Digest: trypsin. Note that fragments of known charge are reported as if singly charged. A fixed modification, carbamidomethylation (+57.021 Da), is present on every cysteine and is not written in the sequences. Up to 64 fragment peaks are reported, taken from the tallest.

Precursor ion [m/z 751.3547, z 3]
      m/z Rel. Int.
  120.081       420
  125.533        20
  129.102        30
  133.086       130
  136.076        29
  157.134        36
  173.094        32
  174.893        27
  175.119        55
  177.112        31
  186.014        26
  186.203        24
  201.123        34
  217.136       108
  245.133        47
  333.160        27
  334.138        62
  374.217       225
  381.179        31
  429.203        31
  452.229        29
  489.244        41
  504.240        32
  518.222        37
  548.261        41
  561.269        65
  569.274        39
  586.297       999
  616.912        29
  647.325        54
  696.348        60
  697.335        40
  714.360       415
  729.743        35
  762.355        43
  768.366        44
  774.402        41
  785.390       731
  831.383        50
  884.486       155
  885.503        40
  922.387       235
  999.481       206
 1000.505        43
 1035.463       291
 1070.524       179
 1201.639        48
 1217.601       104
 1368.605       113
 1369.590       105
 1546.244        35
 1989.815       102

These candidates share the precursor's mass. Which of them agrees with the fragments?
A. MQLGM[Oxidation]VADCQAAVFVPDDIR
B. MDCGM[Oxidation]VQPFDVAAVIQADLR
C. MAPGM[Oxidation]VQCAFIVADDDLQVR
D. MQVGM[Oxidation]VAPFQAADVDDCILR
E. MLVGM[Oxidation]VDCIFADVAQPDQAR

E; MLVGM[Oxidation]VDCIFADVAQPDQAR.

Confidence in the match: 98%
Peak labels:
y5	586.30
y7	785.39
immonium F	120.08
y6	714.36
b9	1035.46
b8	922.39
y3	374.22
y9	999.48
y10	1070.52
b12	1368.61
a2	217.14
y11	1217.60
internal-FAD	334.14
y6-H2O	696.35
y1	175.12
b6	647.33
b2	245.13
y7-NH3	768.37
b7	762.36
y4	489.24
b5	548.26
y6-NH3	697.34
y5-NH3	569.27